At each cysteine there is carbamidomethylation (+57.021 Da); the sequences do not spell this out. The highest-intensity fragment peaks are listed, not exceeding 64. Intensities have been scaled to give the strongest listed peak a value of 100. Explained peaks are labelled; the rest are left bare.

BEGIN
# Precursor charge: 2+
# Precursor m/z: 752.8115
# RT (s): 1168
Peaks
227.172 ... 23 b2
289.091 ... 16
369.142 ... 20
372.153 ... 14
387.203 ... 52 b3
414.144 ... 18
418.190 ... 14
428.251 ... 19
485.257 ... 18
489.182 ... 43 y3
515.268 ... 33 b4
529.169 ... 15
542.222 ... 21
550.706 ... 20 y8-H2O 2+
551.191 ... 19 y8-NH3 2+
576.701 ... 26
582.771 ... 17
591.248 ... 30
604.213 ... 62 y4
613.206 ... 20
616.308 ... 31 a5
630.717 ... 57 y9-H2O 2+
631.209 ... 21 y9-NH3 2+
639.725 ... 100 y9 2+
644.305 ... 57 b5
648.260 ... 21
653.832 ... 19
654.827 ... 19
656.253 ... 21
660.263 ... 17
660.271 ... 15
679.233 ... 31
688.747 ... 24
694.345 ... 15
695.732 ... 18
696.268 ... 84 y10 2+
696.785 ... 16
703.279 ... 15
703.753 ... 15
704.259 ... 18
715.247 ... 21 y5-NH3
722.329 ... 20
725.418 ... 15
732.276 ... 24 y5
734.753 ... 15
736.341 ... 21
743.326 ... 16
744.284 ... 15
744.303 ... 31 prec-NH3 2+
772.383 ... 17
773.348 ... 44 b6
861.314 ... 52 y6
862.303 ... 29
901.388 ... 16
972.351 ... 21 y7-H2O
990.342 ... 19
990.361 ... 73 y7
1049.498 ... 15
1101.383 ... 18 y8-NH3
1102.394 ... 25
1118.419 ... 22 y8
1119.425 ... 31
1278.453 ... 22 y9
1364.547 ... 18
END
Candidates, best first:
  ILCQEEQDAY(+79.97)R: confident
PTMs: phosphorylation on Y10
Chemical formula: C59H94N17O25PS
Precursor mass error: +1.3 ppm
Backbone bonds with an ion: 8 of 10
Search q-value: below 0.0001
Species: Homo sapiens
Precursor neutral mass: 1503.608 Da
Order not shown by the fragments: A9-R11

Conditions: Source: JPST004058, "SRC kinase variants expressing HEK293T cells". Material from Homo sapiens was analysed. Experimental condition: strain: HEK293T; material: cell lysate; extract: TiO2 phosphopeptide enrichment. For digestion, trypsin was used.